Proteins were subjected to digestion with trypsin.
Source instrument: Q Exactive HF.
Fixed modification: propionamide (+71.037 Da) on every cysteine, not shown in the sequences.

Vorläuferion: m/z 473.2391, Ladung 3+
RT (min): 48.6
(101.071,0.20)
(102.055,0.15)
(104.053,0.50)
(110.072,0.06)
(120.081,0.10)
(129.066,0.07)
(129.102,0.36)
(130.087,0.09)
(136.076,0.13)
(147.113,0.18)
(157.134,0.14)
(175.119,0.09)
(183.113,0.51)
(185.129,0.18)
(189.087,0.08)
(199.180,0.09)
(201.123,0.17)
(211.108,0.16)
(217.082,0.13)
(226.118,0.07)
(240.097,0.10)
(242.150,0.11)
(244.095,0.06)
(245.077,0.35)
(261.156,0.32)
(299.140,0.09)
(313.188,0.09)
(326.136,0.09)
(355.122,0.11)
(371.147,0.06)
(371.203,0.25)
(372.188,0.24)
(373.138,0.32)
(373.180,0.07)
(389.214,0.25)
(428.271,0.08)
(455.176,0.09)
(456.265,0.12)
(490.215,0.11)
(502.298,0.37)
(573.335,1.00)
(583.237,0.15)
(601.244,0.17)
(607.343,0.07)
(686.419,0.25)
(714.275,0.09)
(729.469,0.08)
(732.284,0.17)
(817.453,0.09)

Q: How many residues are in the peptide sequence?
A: 12 residues in total.

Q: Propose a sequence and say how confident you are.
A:
  EVDEQMLAIQNK	99%

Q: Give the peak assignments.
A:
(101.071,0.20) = Imm-Q
(102.055,0.15) = a1
(104.053,0.50) = Imm-M
(110.072,0.06) = unassigned
(120.081,0.10) = unassigned
(129.066,0.07) = unassigned
(129.102,0.36) = y1-H2O
(130.087,0.09) = y1-NH3
(136.076,0.13) = unassigned
(147.113,0.18) = y1
(157.134,0.14) = internal LA-CO
(175.119,0.09) = unassigned
(183.113,0.51) = unassigned
(185.129,0.18) = internal LA
(189.087,0.08) = unassigned
(199.180,0.09) = unassigned
(201.123,0.17) = a2
(211.108,0.16) = b2-H2O
(217.082,0.13) = internal DE-CO
(226.118,0.07) = unassigned
(240.097,0.10) = unassigned
(242.150,0.11) = internal IQ
(244.095,0.06) = unassigned
(245.077,0.35) = internal DE
(261.156,0.32) = y2
(299.140,0.09) = unassigned
(313.188,0.09) = internal AIQ
(326.136,0.09) = b3-H2O
(355.122,0.11) = unassigned
(371.147,0.06) = unassigned
(371.203,0.25) = y3-H2O
(372.188,0.24) = y3-NH3
(373.138,0.32) = unassigned
(373.180,0.07) = unassigned
(389.214,0.25) = y3
(428.271,0.08) = unassigned
(455.176,0.09) = b4-H2O
(456.265,0.12) = unassigned
(490.215,0.11) = unassigned
(502.298,0.37) = y4
(573.335,1.00) = y5
(583.237,0.15) = b5-H2O
(601.244,0.17) = b5
(607.343,0.07) = unassigned
(686.419,0.25) = y6
(714.275,0.09) = b6-H2O
(729.469,0.08) = unassigned
(732.284,0.17) = b6
(817.453,0.09) = y7

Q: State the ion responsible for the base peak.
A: The peak at m/z 573.335 comes from y5, that is, the last 5 residues (AIQNK), charge 1+.

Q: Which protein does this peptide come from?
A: Tubulin beta-6 chain (TUBB6, Q2HJ81), residues 325 to 336.

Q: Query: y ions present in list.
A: y1, y2, y3, y4, y5, y6 and y7.

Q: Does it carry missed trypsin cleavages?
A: No.